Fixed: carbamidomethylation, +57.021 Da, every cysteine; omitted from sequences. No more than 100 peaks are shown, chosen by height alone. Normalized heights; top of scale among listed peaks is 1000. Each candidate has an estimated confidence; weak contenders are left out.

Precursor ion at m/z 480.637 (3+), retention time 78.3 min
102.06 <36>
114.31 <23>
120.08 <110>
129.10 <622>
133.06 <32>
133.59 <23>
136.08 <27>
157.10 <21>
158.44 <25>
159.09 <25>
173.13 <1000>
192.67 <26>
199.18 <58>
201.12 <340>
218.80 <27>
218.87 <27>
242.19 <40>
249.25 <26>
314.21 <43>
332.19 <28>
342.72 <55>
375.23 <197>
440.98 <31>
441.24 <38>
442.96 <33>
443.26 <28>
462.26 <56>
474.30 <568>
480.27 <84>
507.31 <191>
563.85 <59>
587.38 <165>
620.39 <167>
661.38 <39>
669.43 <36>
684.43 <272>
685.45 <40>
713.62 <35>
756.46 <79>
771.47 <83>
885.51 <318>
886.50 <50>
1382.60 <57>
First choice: SLLLKNSPLVSRL - 0.99
Modified residues: none
Molecular formula: C65H118N18O18
Calculated mass: 1438.8871 Da
Matched intensity: 69%
Organism: Mus musculus
Observed mass: 1438.889 Da
Order taken from the database: S1-L2, S11-L13
Identified fragments: a2 173.13, y4 474.30, b2 201.12, y8 885.51, y6 684.43, y3 375.23, y9^2+ 507.31, y11^2+ 620.39, y5 587.38, y7 771.47, b7 756.46, y10^2+ 563.85, y6^2+ 342.72, b3 314.21, int LK 242.19, b6 669.43, y8^2+ 443.26

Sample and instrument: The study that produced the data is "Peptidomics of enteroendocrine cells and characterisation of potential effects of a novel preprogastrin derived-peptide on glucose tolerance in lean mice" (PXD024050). Source species: Mus musculus. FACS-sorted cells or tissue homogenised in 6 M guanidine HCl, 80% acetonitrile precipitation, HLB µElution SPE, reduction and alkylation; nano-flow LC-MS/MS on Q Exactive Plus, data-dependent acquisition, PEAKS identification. Enzyme: none (no digestion step).